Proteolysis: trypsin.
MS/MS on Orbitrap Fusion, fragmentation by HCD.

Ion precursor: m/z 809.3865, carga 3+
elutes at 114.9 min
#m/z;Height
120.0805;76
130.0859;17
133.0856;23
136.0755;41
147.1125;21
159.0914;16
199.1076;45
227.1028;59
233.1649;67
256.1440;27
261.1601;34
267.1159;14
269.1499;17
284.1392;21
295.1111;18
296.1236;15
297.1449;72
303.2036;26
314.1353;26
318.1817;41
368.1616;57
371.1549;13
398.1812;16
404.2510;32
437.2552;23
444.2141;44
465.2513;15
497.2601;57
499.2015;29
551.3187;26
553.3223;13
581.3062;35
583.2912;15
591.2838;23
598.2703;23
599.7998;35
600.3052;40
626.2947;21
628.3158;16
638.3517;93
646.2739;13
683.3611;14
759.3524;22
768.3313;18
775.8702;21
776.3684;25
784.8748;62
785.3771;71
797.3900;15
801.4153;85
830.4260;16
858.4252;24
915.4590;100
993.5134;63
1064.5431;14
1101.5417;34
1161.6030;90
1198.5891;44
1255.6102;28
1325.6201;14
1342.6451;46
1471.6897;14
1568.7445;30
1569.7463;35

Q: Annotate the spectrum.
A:
* 147.1125 = y1
* 303.2036 = y3
* 404.2510 = y4
* 551.3187 = y5
* 638.3517 = y6
* 801.4153 = y7
* 915.4590 = y8
* 1101.5417 = y9
* 1198.5891 = y10
* 599.7998 = y10 2+
* 1255.6102 = y11
* 1342.6451 = y12
* 1471.6897 = y13
* 1568.7445 = y14
* 784.8748 = y14 2+
* 261.1601 = b2
* 318.1817 = b3
* 465.2513 = b4
* 628.3158 = b5
* 759.3524 = b6
* 858.4252 = b7
* 1325.6201 = b12
* 130.0859 = y1-NH3
* 591.2838 = y10-NH3 2+
* 775.8702 = y14-H2O 2+
* 776.3684 = y14-NH3 2+
* 233.1649 = a2
* 437.2552 = a4
* 830.4260 = a7
* 199.1076 = PE-CO internal
* 227.1028 = PE internal
* 256.1440 = PW-CO internal
* 267.1159 = YM-CO internal
* 284.1392 = PW internal
* 295.1111 = YM internal
* 296.1236 = PES-H2O internal
* 314.1353 = PES internal
* 368.1616 = GFY internal
* 371.1549 = PESG internal
* 398.1812 = PWN internal
* 499.2015 = GFYM internal
* 120.0805 = imm(F)
* 136.0755 = imm(Y)
* 159.0914 = imm(W)
* 600.3052 = y10 2+ isotope
* 785.3771 = y14 2+ isotope
* 1569.7463 = y14 isotope

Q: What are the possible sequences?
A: FLGFYMVPESGPWNYSFTGVK (0.99)